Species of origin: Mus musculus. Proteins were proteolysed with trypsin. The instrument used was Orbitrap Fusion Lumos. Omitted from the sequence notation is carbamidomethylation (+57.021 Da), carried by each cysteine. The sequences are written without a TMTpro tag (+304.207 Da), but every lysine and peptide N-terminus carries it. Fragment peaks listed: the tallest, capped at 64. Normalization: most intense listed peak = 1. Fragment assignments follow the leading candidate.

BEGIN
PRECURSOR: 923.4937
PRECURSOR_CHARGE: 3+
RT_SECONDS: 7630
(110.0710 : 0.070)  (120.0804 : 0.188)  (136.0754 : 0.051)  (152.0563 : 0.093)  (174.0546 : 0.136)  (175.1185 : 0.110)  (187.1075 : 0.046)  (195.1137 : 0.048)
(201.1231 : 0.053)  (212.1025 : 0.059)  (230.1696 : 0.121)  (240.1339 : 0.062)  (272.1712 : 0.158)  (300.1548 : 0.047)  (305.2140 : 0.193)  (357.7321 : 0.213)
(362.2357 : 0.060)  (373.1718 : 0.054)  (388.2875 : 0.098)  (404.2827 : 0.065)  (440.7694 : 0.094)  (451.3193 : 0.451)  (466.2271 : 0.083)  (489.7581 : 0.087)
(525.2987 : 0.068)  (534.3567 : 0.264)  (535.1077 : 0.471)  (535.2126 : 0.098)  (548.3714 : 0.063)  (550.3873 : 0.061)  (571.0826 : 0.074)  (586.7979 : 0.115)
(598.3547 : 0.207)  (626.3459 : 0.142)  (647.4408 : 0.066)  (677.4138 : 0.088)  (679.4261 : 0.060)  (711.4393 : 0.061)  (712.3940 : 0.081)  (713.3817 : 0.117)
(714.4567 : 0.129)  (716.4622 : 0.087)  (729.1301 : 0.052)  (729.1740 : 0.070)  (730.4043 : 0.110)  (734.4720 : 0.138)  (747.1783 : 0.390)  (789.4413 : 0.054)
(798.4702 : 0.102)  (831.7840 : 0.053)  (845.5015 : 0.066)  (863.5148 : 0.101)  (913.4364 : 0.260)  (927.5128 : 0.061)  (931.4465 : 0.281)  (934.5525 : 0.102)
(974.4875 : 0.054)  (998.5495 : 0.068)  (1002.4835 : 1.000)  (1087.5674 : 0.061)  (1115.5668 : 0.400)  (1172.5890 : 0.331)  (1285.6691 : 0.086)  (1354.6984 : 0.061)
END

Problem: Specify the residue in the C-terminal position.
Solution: That is lysine (K).

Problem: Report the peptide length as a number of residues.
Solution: Number of residues: 20.

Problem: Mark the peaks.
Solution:
- 451.3193: y1
- 598.3547: y2
- 711.4393: y3
- 798.4702: y4
- 927.5128: y5
- 998.5495: y6
- 362.2357: b1
- 525.2987: b2
- 626.3459: b3
- 713.3817: b4
- 931.4465: b5
- 1002.4835: b6
- 1115.5668: b7
- 1172.5890: b8
- 1285.6691: b9
- 534.3567: y2-CH4SO
- 647.4408: y3-CH4SO
- 734.4720: y4-CH4SO
- 863.5148: y5-CH4SO
- 934.5525: y6-CH4SO
- 913.4364: b5-H2O
- 1354.6984: b10-H2O
- 974.4875: a6
- 1087.5674: a7
- 187.1075: internal SV
- 201.1231: internal LS
- 300.1548: internal ADL
- 373.1718: internal SVAD
- 136.0754: imm Y
- 305.2140: tag ion

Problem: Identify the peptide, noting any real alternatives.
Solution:
- GYTSW(diox)AIGLSVADLAESIM(ox)K, probability 90%